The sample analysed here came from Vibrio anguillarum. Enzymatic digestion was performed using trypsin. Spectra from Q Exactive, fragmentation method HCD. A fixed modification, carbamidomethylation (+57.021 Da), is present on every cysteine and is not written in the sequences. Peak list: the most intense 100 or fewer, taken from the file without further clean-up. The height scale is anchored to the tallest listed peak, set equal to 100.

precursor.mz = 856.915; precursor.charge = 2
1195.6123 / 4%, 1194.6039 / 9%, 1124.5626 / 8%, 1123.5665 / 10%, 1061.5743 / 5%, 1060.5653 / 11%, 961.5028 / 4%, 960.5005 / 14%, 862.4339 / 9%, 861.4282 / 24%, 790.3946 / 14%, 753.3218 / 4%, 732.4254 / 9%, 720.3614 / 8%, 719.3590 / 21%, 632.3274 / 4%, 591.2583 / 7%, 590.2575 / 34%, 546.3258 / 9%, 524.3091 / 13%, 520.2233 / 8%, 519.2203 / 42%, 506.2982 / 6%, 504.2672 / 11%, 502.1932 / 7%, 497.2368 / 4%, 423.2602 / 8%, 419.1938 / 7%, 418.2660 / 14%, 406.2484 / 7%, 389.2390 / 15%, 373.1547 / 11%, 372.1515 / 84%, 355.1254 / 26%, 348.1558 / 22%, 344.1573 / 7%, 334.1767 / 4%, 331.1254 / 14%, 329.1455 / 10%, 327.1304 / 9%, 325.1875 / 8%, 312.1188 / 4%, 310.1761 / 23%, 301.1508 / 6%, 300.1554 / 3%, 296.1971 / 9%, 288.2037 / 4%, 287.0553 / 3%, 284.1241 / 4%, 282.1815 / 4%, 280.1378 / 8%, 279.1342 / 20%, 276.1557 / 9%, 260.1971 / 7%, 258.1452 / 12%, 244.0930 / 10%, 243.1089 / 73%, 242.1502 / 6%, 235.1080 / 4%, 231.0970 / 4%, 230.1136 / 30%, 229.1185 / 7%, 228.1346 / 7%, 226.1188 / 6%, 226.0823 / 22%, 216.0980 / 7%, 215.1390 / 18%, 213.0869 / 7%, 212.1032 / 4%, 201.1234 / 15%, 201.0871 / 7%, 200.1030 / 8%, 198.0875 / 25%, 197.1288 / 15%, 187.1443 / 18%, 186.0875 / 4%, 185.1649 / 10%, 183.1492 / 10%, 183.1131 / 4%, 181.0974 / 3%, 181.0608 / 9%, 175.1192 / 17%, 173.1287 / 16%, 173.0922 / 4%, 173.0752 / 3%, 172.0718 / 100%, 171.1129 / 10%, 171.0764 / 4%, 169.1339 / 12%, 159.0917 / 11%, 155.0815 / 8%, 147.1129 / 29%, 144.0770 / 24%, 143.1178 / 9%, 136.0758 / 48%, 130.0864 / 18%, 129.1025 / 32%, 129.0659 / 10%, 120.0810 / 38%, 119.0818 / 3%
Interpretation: (carb)-QAEFAYVAASQDLEK [probable]
Mods: carbamylation on the N-terminus | Formula: C75H113N19O27 | Monoisotopic mass: 1711.8053 Da | Cleavages seen: 14 of 14 | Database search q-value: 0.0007 | From protein: Outer membrane protein TolC (tolC, A0AAW4AV72) | Residues: 316-330 | Observed mass: 1711.815 Da
Interpreted peaks: 172.0718 b1+ | 372.1515 b3+ | 243.1089 b2+ | 136.0758 Y immonium | 519.2203 b4+ | 120.0810 F immonium | 590.2575 b5+ | 129.1025 y1-H2O+ | 230.1136 AAS internal | 147.1129 y1+ | 355.1254 b3-NH3+ | 198.0875 SQ-H2O internal | 144.0770 a1+ | 861.4282 y8+ | 348.1558 AEF internal | 226.0823 b2-NH3+ | 719.3590 y6+ | 130.0864 y1-NH3+ | 389.2390 y3+ | 201.1234 DL-CO internal | 790.3946 y7+ | 960.5005 y9+ | 331.1254 SQD internal | 258.1452 y2-H2O+ | 373.1547 b3+ isotope | 504.2672 y4+ | 171.1129 VA internal | 1123.5665 y10+ | 244.0930 QD internal | 276.1557 y2+ | 1194.6039 y11+ | 862.4339 y8+ isotope | 143.1178 VA-CO internal | 720.3614 y6+ isotope | 1124.5626 y10+ isotope | 520.2233 b4+ isotope | 502.1932 b4-NH3+ | 591.2583 b5+ isotope | 344.1573 a3+ | 201.0871 AE internal | 419.1938 AEFA internal | 229.1185 DL internal | 216.0980 SQ internal | 242.1502 VAA internal | 334.1767 AYV internal | 1195.6123 y11+ isotope | 212.1032 AAS-H2O internal | 961.5028 y9+ isotope | 632.3274 y5+ | 173.0922 AE-CO internal | 753.3218 b6+ | 235.1080 AY internal | 173.0752 b1+ isotope